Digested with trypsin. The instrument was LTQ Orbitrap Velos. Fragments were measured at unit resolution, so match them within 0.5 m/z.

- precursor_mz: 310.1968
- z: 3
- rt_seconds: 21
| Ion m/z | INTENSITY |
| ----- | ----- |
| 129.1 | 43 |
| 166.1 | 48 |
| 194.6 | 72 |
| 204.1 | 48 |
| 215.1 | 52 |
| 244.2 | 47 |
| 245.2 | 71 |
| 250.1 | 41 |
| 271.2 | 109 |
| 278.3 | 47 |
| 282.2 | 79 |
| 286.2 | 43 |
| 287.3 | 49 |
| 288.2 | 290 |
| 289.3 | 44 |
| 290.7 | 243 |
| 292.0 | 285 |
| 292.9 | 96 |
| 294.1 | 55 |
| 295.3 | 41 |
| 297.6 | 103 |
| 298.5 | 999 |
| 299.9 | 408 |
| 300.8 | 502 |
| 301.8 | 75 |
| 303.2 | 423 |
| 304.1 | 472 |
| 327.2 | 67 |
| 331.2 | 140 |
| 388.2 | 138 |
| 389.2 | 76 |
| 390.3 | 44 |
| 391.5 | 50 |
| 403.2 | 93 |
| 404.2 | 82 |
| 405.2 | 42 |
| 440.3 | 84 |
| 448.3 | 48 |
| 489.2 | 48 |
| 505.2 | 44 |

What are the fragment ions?
331.2	y3 +PSK
388.2	y4 +G
194.6	y4++
489.2	y5 +T
245.2	y5++
327.2	b3 +KVV
440.3	b4 +L
271.2	b5++ +T
299.9	b6++ +G
290.7	b6-H2O++
304.1	prec-H2O+++

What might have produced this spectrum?
KVVLTGPSK
P(correct): 0.99

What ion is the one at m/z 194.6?
mz=194.6; ion=y4++; description=the last 4 residues (GPSK), charge 2+

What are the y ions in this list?
y3, y4 and y5.